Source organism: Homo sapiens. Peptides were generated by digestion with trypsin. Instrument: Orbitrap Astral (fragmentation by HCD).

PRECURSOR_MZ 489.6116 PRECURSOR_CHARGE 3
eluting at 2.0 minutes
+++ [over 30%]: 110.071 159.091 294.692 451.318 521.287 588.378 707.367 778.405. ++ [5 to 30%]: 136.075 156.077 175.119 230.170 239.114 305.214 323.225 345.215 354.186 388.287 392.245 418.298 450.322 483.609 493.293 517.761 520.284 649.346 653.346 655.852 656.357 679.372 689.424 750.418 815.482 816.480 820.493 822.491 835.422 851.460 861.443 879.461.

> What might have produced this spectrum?
[TMTpro]-SEWATHK[TMTpro] (99%)

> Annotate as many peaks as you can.
- y1 +K[TMTpro], 451.318
- y2 +H, 588.378
- y2 2+, 294.692
- y3 +T, 689.424
- y3 2+, 345.215
- b1 +[TMTpro]-S, 392.245
- b2 +E, 521.287
- b3 +W, 707.367
- b4 +A, 778.405
- b5-H2O, 861.443
- a2, 493.293
- a3, 679.372
- precursor-H2O 3+, 483.609
- int(TH), 239.114
- H immonium, 110.071
- W immonium, 159.091
- tag ion, 305.214

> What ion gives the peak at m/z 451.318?
For m/z 451.318, the assignment is y1: the last residue (K), charge 1+.

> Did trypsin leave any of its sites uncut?
It has none.

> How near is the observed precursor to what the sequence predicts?
m/z calculated: 489.6131. Resulting error: -3.1 ppm.